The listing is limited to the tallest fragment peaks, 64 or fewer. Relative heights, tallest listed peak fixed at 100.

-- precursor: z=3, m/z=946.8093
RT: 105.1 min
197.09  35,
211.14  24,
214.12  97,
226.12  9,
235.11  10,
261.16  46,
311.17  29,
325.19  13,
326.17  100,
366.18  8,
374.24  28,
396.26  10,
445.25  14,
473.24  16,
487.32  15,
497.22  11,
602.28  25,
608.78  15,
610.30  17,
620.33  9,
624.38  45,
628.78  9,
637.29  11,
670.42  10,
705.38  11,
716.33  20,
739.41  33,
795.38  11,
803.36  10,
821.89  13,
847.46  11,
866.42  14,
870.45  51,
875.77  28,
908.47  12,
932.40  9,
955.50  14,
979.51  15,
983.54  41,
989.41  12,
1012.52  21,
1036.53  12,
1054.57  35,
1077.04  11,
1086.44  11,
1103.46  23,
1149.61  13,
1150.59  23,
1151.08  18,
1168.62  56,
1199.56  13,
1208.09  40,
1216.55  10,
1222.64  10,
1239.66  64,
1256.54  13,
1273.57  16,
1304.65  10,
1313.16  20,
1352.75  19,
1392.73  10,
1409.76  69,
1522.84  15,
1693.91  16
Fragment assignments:
int PID 326.17
b2 214.12
y13 1409.76
y11 1239.66
y10 1168.62
y7 870.45
y2 261.16
y5 624.38
y8 983.54
y22^2 1208.09
b2-17 197.09
y9 1054.57
y6 739.41
b3 311.17
y3 374.24
y24^3 875.77
int PIDFE 602.28
int PI 211.14
y19^2 1012.52
y24^2 1313.16
int PIDFEN 716.33
y12 1352.75
int PIDF 473.24
y16 1693.91
y14 1522.84
y4 487.32
y18^2 955.50
int NPI 325.19
y16^2 847.46
int LMDH 497.22
y13^2 705.38
y20^2 1077.04
y24-17^2 1304.65
y11-17 1222.64
y13-17 1392.73
y11^2 620.33
int DHL 366.18
Putative IDs: {"VNPIDFENSEGNLGLANALMDHLINK": 0.99}
Mods: none
Calculated mass: 2837.4018 Da
Precursor mass error: +1.5 ppm
Bonds covered: 20 of 25
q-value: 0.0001
Protein: Adenylosuccinate lyase (CHLRE_13g565450v5, A0A2K3CZ88)
Location: 365-390
Residues whose order the peaks leave open: V1-N2, D5-F6, S9-E10, G11-N12, N25-K26

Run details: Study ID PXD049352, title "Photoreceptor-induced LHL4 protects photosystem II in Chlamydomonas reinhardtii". The material is from Chlamydomonas reinhardtii. Proteins were proteolysed with trypsin. The experiment used Orbitrap Exploris 480 as its mass spectrometer.